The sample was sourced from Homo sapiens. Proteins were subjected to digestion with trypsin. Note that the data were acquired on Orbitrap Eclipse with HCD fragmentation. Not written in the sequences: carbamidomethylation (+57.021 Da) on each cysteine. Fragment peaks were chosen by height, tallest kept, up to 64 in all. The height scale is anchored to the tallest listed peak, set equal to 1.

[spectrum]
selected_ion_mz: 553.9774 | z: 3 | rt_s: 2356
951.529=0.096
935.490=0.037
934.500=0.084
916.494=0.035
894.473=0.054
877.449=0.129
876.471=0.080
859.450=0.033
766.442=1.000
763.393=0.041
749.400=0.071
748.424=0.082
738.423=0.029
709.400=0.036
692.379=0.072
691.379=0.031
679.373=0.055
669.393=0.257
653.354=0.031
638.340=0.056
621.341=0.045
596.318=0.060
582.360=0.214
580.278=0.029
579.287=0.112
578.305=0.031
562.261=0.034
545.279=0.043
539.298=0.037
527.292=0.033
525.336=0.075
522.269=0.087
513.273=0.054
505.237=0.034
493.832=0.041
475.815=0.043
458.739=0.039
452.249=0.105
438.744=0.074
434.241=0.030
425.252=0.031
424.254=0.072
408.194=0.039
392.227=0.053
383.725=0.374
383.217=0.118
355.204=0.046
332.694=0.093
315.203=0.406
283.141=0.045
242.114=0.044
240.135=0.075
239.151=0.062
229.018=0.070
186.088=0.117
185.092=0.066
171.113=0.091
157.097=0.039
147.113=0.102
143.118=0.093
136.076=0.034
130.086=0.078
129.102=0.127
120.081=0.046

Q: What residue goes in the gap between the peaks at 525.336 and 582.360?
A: The spacing of 57.024 matches glycine (G), whose residue mass is 57.021.

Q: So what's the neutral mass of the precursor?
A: Neutral mass: 1658.910 Da; formula: (m/z − 1.00728) × 3.

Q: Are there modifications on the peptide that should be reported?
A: No reportable modification.

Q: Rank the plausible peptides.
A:
1) QKGPQGLGQPSGPLPAK: 99%

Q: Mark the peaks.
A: 147.11 is y1 +K, 315.20 is y3 +PA, 525.34 is y5 +PL, 582.36 is y6 +G, 669.39 is y7 +S, 766.44 is y8 +P, 383.73 is y8 2+, 951.53 is y10 +GQ, 539.30 is b5, 596.32 is b6 +G, 709.40 is b7 +L, 355.20 is b7 2+, 894.47 is b9 +GQ, 129.10 is y1-H2O, 130.09 is y1-NH3, 934.50 is y10-NH3, 239.15 is b2-H2O, 240.14 is b2-NH3, 120.08 is b2-H2O 2+, 522.27 is b5-NH3, 578.31 is b6-H2O, 579.29 is b6-NH3, 691.38 is b7-H2O, 692.38 is b7-NH3, 748.42 is b8-H2O, 749.40 is b8-NH3, 876.47 is b9-H2O, 877.45 is b9-NH3, 438.74 is b9-H2O 2+, 143.12 is internal GL-CO, 157.10 is internal PS-CO, 171.11 is internal GL, 185.09 is internal PS, 186.09 is internal QG, 242.11 is internal PSG, 283.14 is internal GPQ, 452.25 is internal PSGPL

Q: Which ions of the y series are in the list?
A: y1, y3, y5, y6, y7, y8 and y10.

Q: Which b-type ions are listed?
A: b5, b6, b7 and b9.

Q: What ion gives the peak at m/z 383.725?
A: For m/z 383.725, the assignment is y8 2+: the last 8 residues (PSGPLPAK), charge 2+.